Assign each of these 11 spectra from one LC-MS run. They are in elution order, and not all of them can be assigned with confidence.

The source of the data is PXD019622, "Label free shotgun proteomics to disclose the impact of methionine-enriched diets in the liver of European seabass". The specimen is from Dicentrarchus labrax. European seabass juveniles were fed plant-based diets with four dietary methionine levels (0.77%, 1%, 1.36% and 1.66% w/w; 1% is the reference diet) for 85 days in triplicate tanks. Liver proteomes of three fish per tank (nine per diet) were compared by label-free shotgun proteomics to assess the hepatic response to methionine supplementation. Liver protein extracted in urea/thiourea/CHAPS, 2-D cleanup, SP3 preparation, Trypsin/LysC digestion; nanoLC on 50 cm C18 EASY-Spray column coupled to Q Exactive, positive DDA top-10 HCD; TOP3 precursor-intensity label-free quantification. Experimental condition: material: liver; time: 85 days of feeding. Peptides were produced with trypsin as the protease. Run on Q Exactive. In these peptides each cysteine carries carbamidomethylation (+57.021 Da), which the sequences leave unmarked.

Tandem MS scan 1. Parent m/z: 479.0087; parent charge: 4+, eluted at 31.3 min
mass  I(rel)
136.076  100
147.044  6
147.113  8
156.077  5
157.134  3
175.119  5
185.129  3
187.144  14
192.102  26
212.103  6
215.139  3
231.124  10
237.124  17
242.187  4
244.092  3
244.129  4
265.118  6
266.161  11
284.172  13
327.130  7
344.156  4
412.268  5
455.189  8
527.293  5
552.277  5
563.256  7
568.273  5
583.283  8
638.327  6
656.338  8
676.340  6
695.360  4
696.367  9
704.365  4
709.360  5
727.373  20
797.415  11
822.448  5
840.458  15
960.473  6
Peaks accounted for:
136.076,immonium Y
727.373,y6
237.124,a2
840.458,y7
187.144,TL-CO internal
284.172,y2
266.161,y2-H2O
656.338,y5
147.113,y1
455.189,PNDQ internal
327.130,PND internal
265.118,b2
638.327,y5-H2O
960.473,b8
212.103,PN internal
412.268,y3
527.293,y4
568.273,PNDQI internal
709.360,y6-H2O
822.448,y7-H2O
244.129,DK internal
695.360,y12-H2O^2
242.187,LK internal
704.365,y12^2
215.139,TL internal
185.129,LA internal
157.134,LA-CO internal
244.092,DQ internal
Leading candidate: YTLKPNDQILAEDKHK (0.99)
PTMs: none
Bond coverage: 10 of 15

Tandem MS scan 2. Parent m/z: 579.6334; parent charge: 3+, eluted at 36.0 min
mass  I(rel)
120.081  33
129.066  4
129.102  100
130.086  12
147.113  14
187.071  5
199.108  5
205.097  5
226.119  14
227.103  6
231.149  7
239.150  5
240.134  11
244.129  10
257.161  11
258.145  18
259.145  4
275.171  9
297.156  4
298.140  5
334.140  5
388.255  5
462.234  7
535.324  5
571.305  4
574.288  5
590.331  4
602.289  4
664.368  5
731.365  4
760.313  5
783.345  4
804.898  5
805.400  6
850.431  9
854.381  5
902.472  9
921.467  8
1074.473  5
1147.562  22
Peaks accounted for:
129.102,y1-H2O
120.081,immonium F
1147.562,y10
258.145,y2-NH3
147.113,y1
130.086,y1-NH3
257.161,y2-H2O
244.129,DK internal
275.171,y2
850.431,y7
921.467,y8
462.234,b4
227.103,PE internal
805.400,y14^2 M+1
804.898,y14^2
535.324,y4
298.140,PEA internal
388.255,y3
574.288,y10^2
664.368,y5
334.140,FAD internal
187.071,AD internal
199.108,PE-CO internal
259.145,b2-NH3
731.365,y13^2
590.331,b5
129.066,AG internal
Leading candidate: KFADKPEAGEEFIQK (0.99)
PTMs: none
Bond coverage: 11 of 14
Source protein: Hydroxyacyl-coenzyme A dehydrogenase, mitochondrial (hadh, A0A8C4ENF5)

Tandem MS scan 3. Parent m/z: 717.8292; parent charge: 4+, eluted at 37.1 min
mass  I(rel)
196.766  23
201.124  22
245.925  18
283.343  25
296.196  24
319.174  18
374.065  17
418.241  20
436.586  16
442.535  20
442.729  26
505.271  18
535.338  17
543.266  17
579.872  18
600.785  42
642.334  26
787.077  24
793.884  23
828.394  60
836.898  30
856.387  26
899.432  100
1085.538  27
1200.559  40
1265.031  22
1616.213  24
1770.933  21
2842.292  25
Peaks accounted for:
899.432,y9
828.394,y8
600.785,y12^2
1200.559,y12
836.898,y18^2
1085.538,y11
642.334,y6
418.241,y4
505.271,y5
319.174,y3
543.266,y11^2
Leading candidate: TSPAEHGGSVGSESGGSAIDSVAGEHSVSGR (0.90)
PTMs: none
Bond coverage: 9 of 30
Source protein: UBR-type domain-containing protein (ubr4, A0A8P4GFQ3)

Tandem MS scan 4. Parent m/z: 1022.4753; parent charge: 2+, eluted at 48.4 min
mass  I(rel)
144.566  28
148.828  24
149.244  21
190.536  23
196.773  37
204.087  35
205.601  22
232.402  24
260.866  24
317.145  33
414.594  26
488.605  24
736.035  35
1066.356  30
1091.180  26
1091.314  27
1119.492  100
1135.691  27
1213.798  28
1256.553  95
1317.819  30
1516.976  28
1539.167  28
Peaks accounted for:
1119.492,y11
1256.553,y12
317.145,b4
Leading candidate: SSAAVQMLHGGGSQWNSGNR (0.60)

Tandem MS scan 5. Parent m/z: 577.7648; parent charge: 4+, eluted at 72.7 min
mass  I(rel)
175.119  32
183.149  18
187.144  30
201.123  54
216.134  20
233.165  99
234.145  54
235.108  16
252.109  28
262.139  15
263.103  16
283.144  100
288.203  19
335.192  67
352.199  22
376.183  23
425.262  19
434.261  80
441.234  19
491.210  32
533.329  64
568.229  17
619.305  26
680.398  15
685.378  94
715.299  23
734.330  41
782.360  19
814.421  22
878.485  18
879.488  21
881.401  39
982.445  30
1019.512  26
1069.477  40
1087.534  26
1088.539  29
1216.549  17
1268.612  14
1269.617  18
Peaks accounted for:
283.144,a2
734.330,y6
1069.477,y9
881.401,y7
491.210,y4
982.445,y8
619.305,y5
376.183,y3
352.199,TLH internal
1216.549,y10
262.139,y2
Leading candidate: FYTLHNGMQFSTFDKDNDK (0.99)
PTMs: none
Bond coverage: 9 of 18

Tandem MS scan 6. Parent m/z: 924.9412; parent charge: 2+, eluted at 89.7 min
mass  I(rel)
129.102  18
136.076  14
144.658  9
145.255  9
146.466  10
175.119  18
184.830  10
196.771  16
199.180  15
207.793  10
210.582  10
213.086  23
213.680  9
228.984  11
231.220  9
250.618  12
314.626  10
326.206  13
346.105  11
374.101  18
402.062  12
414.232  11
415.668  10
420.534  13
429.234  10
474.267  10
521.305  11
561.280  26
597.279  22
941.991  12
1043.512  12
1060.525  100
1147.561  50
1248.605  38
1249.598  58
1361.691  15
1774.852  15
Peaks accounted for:
1060.525,y10
1249.598,y12 M+1
1147.561,y11
1248.605,y12
561.280,y5
175.119,y1
1361.691,y13
Leading candidate: AEDATLTSPAVTMPTMGR (0.90)
PTMs: none
Bond coverage: 6 of 17
Source protein: Methylmalonate-semialdehyde/malonate-semialdehyde dehydrogenase [acylating], mitochondrial (LOC127367833, A0A8C4D911)

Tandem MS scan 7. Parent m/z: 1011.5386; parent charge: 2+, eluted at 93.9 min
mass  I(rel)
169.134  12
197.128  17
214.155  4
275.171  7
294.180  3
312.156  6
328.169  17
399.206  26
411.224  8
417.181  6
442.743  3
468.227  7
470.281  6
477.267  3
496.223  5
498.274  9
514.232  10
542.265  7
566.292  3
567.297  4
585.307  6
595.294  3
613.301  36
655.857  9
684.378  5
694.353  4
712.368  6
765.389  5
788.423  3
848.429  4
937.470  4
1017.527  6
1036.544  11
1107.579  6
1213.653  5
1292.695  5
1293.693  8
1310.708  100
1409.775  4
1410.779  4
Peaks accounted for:
1310.708,y14
613.301,b6
399.206,PVMA internal
328.169,PVM internal
197.128,VP internal
169.134,VP-CO internal
655.857,y14^2
498.274,PVMAV internal
1293.693,y14-H2O M+1
411.224,b4
542.265,b5
275.171,y3
712.368,b7
1017.527,y11
585.307,a6
312.156,b3
1292.695,y14-H2O
684.378,a7
1213.653,y13
1410.779,y15 M+1
694.353,b7-H2O
1409.775,y15
595.294,b6-H2O
294.180,VPP internal
566.292,PPVGSQ internal
Leading candidate: DVPVMAVPPVGSQQATAVAGK (0.90)
PTMs: none
Bond coverage: 8 of 20

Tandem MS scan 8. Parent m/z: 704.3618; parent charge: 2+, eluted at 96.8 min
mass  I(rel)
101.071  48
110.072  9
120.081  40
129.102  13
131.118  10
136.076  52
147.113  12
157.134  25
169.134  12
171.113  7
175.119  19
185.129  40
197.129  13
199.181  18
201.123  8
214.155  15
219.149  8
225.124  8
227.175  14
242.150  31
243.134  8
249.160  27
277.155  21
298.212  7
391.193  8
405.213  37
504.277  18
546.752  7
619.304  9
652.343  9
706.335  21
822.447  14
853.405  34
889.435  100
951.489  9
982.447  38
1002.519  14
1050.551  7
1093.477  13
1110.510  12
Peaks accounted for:
101.071,immonium Q
120.081,immonium F
185.129,b2
982.447,y8
853.405,y7
157.134,a2
706.335,y6
175.119,y1
504.277,y4
1093.477,y9-NH3
1110.510,y9
619.304,y5
391.193,y3
298.212,b3
546.752,y9-H2O^2
Leading candidate: LALQEFSDLSER (0.99)
PTMs: none
Bond coverage: 9 of 11
Source protein: non-specific serine/threonine protein kinase (cdc42bpb, A0A8P4KQT3)

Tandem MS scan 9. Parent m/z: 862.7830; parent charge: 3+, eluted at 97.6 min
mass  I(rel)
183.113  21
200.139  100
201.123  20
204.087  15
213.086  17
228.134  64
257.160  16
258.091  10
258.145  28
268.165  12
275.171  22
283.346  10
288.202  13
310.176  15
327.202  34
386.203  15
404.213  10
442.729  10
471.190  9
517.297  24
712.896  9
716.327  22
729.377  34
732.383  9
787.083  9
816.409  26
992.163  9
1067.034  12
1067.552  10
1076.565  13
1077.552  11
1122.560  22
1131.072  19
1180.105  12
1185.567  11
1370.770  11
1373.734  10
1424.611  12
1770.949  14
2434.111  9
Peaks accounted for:
200.139,a2
228.134,b2
729.377,y6
327.202,b3
258.145,y2-NH3
816.409,y7
517.297,y4
275.171,y2
183.113,TV-H2O internal
201.123,TV internal
213.086,PD internal
257.160,y2-H2O
386.203,y3-H2O
310.176,b3-NH3
1076.565,y9
1180.105,y20^2
1373.734,y12
404.213,y3
Leading candidate: NLVQNNCLTRPTVFLSPDIEQK (0.90)
PTMs: only the fixed ones
Bond coverage: 9 of 21
Source protein: SWI/SNF complex subunit SMARCC1 (smarcc1a, A0A8C4GEV1)

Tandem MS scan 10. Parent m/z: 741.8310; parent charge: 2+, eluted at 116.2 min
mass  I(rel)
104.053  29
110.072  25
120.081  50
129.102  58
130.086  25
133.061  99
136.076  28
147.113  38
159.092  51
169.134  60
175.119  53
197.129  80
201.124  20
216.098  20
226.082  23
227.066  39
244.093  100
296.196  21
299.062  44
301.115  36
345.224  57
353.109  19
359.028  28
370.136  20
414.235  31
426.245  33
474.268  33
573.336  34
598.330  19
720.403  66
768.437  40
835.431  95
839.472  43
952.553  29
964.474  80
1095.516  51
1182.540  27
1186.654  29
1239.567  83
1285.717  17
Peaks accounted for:
244.093,b2
835.431,y7
1239.567,y11
964.474,y8
720.403,y6
345.224,y3
175.119,y1
1095.516,y9
120.081,immonium F
227.066,b2-NH3
301.115,b3
573.336,y5
474.268,y4
104.053,immonium M
1182.540,y10
226.082,b2-H2O
216.098,a2
370.136,b4-H2O
Leading candidate: DQGSMEDFVEGLR (0.99)
PTMs: none
Bond coverage: 10 of 12
Source protein: EF-hand domain-containing protein (zgc:153867, A0A8P4KNU3)

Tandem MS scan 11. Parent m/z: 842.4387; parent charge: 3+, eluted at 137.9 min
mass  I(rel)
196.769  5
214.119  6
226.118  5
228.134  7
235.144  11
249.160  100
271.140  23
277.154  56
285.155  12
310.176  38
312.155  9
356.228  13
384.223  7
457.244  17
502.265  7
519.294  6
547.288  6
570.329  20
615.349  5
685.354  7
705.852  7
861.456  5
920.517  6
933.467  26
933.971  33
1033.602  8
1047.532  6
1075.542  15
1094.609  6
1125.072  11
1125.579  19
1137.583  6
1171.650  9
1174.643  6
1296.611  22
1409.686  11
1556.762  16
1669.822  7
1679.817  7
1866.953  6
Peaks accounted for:
249.160,a2
277.154,b2
310.176,y2
933.971,y15^2 M+1
933.467,y15^2
271.140,VGN internal
570.329,y4
1125.579,y19^2 M+1
457.244,y3
1075.542,y18^2
285.155,GNL internal
1125.072,y19^2
312.155,PVD internal
384.223,VGNL internal
685.354,y5
228.134,NL internal
547.288,b5
519.294,a5
Leading candidate: IYVGNLPVDVQERDIEDLFYK (0.90)
PTMs: none
Bond coverage: 8 of 20
Source protein: Serine/arginine-rich splicing factor 9 (srsf9, A0A8P4KL54)